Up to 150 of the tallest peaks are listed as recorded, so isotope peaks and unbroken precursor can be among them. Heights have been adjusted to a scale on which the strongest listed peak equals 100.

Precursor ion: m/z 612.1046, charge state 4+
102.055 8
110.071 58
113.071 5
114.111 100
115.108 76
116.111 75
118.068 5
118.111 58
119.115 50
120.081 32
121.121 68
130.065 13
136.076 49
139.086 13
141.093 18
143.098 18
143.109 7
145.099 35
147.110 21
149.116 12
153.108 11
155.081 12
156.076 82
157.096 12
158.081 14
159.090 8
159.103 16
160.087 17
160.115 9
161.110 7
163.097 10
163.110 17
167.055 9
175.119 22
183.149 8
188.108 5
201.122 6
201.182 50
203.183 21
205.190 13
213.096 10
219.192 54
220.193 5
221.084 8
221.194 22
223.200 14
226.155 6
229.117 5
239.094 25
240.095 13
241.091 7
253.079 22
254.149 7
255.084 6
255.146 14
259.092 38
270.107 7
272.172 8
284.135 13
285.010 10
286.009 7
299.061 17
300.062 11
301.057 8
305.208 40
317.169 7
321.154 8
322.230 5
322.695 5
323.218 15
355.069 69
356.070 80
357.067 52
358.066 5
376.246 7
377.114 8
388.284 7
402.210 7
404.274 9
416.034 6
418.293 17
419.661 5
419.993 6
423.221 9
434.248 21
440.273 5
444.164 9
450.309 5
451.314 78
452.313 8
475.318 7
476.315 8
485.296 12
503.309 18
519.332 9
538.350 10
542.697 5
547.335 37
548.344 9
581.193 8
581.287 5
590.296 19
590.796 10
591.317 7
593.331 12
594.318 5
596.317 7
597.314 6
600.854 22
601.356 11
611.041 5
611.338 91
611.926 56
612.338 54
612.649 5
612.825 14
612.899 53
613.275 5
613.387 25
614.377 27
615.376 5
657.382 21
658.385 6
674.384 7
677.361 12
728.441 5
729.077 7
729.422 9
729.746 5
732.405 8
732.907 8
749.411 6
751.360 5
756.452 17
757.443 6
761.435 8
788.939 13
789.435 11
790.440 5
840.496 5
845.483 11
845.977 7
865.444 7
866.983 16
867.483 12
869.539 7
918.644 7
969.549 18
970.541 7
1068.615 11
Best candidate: [+304.2054]-PTPGVIINRPDGPNVYK[+304.2054]
ID confidence: 0.99
PTMs: an iTRAQ 8-plex tag on the N-terminus and an iTRAQ 8-plex tag on K17
Theoretical neutral mass: 2444.4001 Da
Mass error: -4.4 ppm
Share of listed intensity explained: 28%
Bond coverage: 9 of 16
From protein: legumain (C7M84_021505, A0A423S9E0)
Organism: Penaeus vannamei
Precursor neutral mass: 2444.389 Da
Cleavage: one end was not made by the enzyme
Assignments:
reporter: 114.111
reporter: 115.108
reporter: 116.111
reporter: 118.111
reporter: 119.115
reporter: 121.121
immonium Y: 136.076
y1: 451.314
a2: 475.318
b2-H2O: 485.296
b2: 503.309
y2: 614.377
y2 M+1: 615.376
b4: 657.382
b4 M+1: 658.385
y10^2: 732.405
y10^2 M+1: 732.907
b5: 756.452
b12^2: 761.435
y11^2: 788.939
y11^2 M+1: 789.435
y12^2: 845.483
y12^2 M+1: 845.977
b14^2: 866.983
b14^2 M+1: 867.483
b6: 869.539

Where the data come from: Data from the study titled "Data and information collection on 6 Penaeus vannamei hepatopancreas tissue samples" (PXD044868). The sample originates from Penaeus vannamei. The sample: material: hepatopancreas; treatment: white spot syndrome virus infection; time: 12 h post infection. The proteins were cleaved with trypsin. For these measurements the instrument was Q Exactive HF.